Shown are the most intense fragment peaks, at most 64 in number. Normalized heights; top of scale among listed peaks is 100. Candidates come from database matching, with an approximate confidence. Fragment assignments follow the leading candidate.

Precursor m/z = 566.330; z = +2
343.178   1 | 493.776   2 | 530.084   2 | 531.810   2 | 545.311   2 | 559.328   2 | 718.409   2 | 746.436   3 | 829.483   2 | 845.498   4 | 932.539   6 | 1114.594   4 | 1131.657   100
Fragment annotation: 746.436 = y(7)+, 845.498 = y(8)+, 932.539 = y(9)+
Suggested sequence: AKSVAMAGIRK (probable)
Chemical formula: C48H90N16O13S | Calculated mass: 1130.6594 Da | Share of listed intensity explained: 10% | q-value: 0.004 | Taxon: Caenorhabditis elegans | Measured neutral mass: 1130.645 Da | Specificity: one end was not made by the enzyme | Stretches of unproven order: A1-K2, A5-K11

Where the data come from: The sample was sourced from Caenorhabditis elegans. The study tests whether the C. elegans METTL13 ortholog METL-13 methylates elongation factor EEF-1A at the N-terminal G2 and at K55, as the human enzyme does. EEF-1A was enriched from wild-type and metl-13(tm6870) mutant worm extracts, and its methylation was measured by LC-MS/MS. For digestion, Glu-C was used.